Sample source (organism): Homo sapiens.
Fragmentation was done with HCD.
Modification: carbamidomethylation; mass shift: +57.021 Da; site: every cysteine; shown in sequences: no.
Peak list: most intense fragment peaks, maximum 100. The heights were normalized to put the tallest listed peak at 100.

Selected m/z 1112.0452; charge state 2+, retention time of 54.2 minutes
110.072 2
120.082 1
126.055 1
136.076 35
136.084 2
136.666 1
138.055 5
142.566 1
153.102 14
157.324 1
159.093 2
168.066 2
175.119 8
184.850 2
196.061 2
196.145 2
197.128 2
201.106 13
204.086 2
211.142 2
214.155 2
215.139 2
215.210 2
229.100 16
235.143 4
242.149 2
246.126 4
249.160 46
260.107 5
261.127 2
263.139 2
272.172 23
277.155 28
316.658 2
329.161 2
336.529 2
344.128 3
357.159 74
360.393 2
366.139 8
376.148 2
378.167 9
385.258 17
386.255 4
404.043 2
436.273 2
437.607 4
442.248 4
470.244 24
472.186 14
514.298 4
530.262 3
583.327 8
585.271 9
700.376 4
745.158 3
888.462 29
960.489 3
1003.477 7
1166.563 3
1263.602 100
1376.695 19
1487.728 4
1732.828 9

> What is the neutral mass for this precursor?
In daltons, 2222.076, from (m/z − 1.00728) × 2.

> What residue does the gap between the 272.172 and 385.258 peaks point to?
The spacing of 113.086 matches leucine or isoleucine (L/I), whose residue mass is 113.084.

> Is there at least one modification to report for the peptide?
The answer is no.

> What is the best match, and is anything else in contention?
1) IYVDPMQLPYDSTWELPR	very strong, 99%

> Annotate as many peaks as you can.
m/z 136.076: imm(Y)
m/z 159.093: imm(W)
m/z 175.119: y1
m/z 201.106: internal-PM-CO
m/z 211.142: internal-LP
m/z 214.155: internal-QL-CO
m/z 229.100: internal-PM
m/z 235.143: internal-YV-CO
m/z 242.149: internal-QL
m/z 249.160: a2
m/z 260.107: internal-MQ
m/z 263.139: internal-YV
m/z 272.172: y2
m/z 277.155: b2
m/z 344.128: internal-DPM
m/z 357.159: internal-PMQ
m/z 376.148: internal-PYD
m/z 378.167: internal-YVD
m/z 385.258: y3
m/z 470.244: internal-PMQL
m/z 472.186: internal-DPMQ
m/z 514.298: y4
m/z 530.262: internal-TWEL
m/z 700.376: y5
m/z 888.462: y7
m/z 960.489: b8
m/z 1003.477: y8
m/z 1166.563: y9
m/z 1263.602: y10
m/z 1376.695: y11
m/z 1487.728: y12-NH3
m/z 1732.828: y14

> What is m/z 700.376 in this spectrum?
The peak at m/z 700.376 is the ion y5, which here means the last 5 residues (WELPR), charge 1+.